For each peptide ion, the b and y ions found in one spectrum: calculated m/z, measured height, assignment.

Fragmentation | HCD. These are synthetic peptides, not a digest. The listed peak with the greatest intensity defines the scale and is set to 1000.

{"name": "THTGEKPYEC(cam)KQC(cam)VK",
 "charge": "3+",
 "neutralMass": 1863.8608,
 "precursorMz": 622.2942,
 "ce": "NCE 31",
 "data": [[147.113, 80, "y1"], [239.114, 870, "b2"], [246.181, 30, "y2"], [340.162, 100, "b3"], [406.212, 50, "y3"], [411.702, 50, "y6^2+"], [457.722, 10, "b8^2+"], [522.243, 30, "b9^2+"], [526.226, 40, "b5"], [534.270, 60, "y4"], [606.281, 140, "y9^2+"], [654.321, 30, "b6"], [662.365, 40, "y5"], [666.306, 30, "b11^2+"], [670.328, 120, "y10^2+"], [730.335, 10, "b12^2+"], [734.850, 20, "y11^2+"], [763.361, 300, "y12^2+"], [810.351, 30, "b13^2+"], [813.884, 1000, "y13^2+"], [822.396, 100, "y6"], [859.885, 10, "b14^2+"], [882.414, 10, "y14^2+"], [951.439, 70, "y7"], [1043.479, 20, "b9"], [1114.502, 40, "y8"], [1203.510, 10, "b10"], [1211.555, 240, "y9"]]}

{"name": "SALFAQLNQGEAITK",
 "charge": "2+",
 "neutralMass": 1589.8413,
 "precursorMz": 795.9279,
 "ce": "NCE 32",
 "data": [[147.113, 110, "y1"], [159.076, 280, "b2"], [248.160, 450, "y2"], [272.160, 1000, "b3"], [361.245, 140, "y3"], [419.229, 190, "b4"], [432.282, 270, "y4"], [490.266, 180, "b5"], [551.299, 20, "y10^2+"], [561.324, 70, "y5"], [586.817, 30, "y11^2+"], [618.346, 420, "y6"], [660.351, 10, "y12^2+"], [731.409, 70, "b7"], [746.404, 170, "y7"], [845.452, 10, "b8"], [860.447, 830, "y8"], [973.531, 690, "y9"], [1101.590, 480, "y10"], [1172.627, 790, "y11"], [1230.611, 10, "b12"], [1319.695, 320, "y12"], [1432.779, 30, "y13"]]}

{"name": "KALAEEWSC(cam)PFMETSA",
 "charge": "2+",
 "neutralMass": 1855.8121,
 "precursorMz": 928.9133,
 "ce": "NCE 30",
 "data": [[177.087, 420, "y2"], [200.139, 40, "b2"], [278.135, 370, "y3"], [313.223, 100, "b3"], [384.261, 180, "b4"], [407.177, 100, "y4"], [458.232, 40, "b8^2+"], [513.303, 250, "b5"], [586.774, 170, "b10^2+"], [642.346, 310, "b6"], [660.308, 220, "b11^2+"], [725.828, 100, "b12^2+"], [782.339, 310, "y7"], [790.350, 60, "b13^2+"], [828.425, 340, "b7"], [840.873, 50, "b14^2+"], [915.457, 250, "b8"], [942.370, 50, "y8"], [1075.488, 1000, "b9"], [1172.541, 40, "b10"], [1319.609, 390, "b11"], [1450.649, 80, "b12"]]}

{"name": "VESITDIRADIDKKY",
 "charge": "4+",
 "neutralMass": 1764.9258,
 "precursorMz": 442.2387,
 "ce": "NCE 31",
 "data": [[229.118, 250, "b2"], [310.176, 10, "y2"], [316.150, 160, "b3"], [336.854, 10, "y8^3+"], [374.549, 20, "y9^3+"], [429.234, 60, "b4"], [504.777, 1000, "y8^2+"], [513.279, 10, "y13^3+"], [530.282, 20, "b5"], [561.319, 220, "y9^2+"], [618.833, 180, "y10^2+"], [645.309, 80, "b6"], [669.357, 160, "y11^2+"], [1008.547, 50, "y8"]]}

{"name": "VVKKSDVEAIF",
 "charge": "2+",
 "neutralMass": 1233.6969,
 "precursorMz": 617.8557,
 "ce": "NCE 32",
 "data": [[166.086, 650, "y1"], [199.144, 270, "b2"], [279.170, 420, "y2"], [327.239, 60, "b3"], [443.256, 70, "b8^2+"], [478.774, 500, "b9^2+"], [535.316, 130, "b10^2+"], [657.393, 110, "b6"], [756.461, 130, "b7"], [885.504, 230, "b8"], [956.541, 1000, "b9"], [1036.567, 120, "y9"], [1069.625, 70, "b10"]]}

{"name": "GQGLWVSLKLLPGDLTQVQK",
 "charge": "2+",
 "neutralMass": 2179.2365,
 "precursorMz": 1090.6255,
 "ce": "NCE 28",
 "data": [[641.341, 167, "b6"], [716.430, 167, "y6"], [841.457, 83, "b8"], [913.033, 167, "y16^2+"], [969.552, 83, "b9"], [985.531, 1000, "y9"], [1082.636, 333, "b10"], [1098.615, 333, "y10"], [1195.720, 583, "b11"], [1211.699, 167, "y11"], [1339.794, 167, "y12"], [1539.911, 167, "y14"]]}

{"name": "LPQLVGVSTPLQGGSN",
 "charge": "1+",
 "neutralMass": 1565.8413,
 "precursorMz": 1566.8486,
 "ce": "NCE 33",
 "data": [[211.144, 80, "b2"], [339.203, 1000, "b3"], [452.287, 330, "b4"], [462.194, 190, "y5"], [551.355, 210, "b5"], [575.278, 50, "y6"], [608.377, 260, "b6"], [672.331, 850, "y7"], [707.445, 230, "b7"], [773.379, 90, "y8"], [794.477, 50, "b8"], [895.525, 30, "b9"], [1016.501, 40, "y11"], [1105.662, 30, "b11"], [1356.712, 30, "y14"]]}

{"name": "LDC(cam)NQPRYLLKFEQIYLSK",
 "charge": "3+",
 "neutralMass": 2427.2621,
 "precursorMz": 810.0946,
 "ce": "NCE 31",
 "data": [[147.113, 460, "y1"], [229.118, 270, "b2"], [234.145, 1000, "y2"], [347.229, 360, "y3"], [389.149, 190, "b3"], [442.706, 80, "b7^2+"], [503.192, 110, "b4"], [510.292, 510, "y4"], [524.237, 200, "b8^2+"], [578.324, 290, "y9^2+"], [580.779, 80, "b9^2+"], [623.376, 150, "y5"], [631.250, 180, "b5"], [634.866, 80, "y10^2+"], [637.322, 40, "b10^2+"], [701.369, 80, "b11^2+"], [751.435, 250, "y6"], [774.903, 210, "b12^2+"], [839.424, 140, "b13^2+"], [850.990, 30, "y13^2+"], [880.477, 400, "y7"], [884.404, 100, "b7"], [899.517, 400, "y14^2+"], [903.454, 170, "b14^2+"], [959.996, 130, "b15^2+"], [963.546, 100, "y15^2+"], [1020.568, 150, "y16^2+"], [1027.546, 820, "y8"], [1041.527, 90, "b16^2+"], [1047.468, 200, "b8"], [1098.070, 30, "b17^2+"], [1100.583, 290, "y17^2+"], [1141.586, 30, "b18^2+"], [1155.641, 250, "y9"], [1158.096, 390, "y18^2+"], [1160.552, 470, "b9"], [1268.725, 100, "y10"], [1273.636, 670, "b10"], [1401.731, 150, "b11"], [1548.799, 30, "b12"], [1805.900, 20, "b14"]]}